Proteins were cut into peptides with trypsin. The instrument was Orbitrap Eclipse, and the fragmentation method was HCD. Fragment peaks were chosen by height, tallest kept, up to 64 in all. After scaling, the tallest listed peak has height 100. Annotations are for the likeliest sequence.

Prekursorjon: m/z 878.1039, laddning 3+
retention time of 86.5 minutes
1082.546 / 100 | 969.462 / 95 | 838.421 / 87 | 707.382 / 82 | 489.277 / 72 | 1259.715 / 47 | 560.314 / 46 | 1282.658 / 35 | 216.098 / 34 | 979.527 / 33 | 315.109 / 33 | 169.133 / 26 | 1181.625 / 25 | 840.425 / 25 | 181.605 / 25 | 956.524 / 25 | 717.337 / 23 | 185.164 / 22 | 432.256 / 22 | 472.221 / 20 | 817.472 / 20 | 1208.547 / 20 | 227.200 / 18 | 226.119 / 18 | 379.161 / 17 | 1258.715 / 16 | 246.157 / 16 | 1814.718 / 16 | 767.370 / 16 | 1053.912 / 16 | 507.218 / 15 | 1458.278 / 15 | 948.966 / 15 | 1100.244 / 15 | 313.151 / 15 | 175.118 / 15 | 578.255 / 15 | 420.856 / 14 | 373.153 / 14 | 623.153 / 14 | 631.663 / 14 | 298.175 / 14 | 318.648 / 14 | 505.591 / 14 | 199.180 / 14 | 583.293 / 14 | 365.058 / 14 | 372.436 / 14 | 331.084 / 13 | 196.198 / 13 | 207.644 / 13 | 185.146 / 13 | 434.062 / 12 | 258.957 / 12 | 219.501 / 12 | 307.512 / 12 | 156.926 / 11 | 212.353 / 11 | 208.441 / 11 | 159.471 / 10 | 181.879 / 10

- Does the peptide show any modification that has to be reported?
  No, none to report.

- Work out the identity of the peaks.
  - 175.118: y1+ +R
- 246.157: y2+ +A
- 432.256: y4+ +SV
- 489.277: y5+ +G
- 560.314: y6+ +A
- 707.382: y7+ +F
- 838.421: y8+ +M
- 969.462: y9+ +M
- 1082.546: y10+ +I
- 1181.625: y11+ +V
- 1282.658: y12+ +T
- 216.098: b2+ +TN
- 379.161: b3+ +Y
- 507.218: b4+ +Q
- 578.255: b5+ +A
- 1208.547: b12+

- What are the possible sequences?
  1) TNYQAGSTGQLSAATVIMMFAGSVAR (confidence 0.99)

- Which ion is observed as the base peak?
  m/z 1082.546, ion y10+, the last 10 residues (IMMFAGSVAR), charge 1+.

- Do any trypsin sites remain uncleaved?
  None present.

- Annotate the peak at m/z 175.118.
  The ion y1+ gives the peak at m/z 175.118; it corresponds to the last residue (R), charge 1+.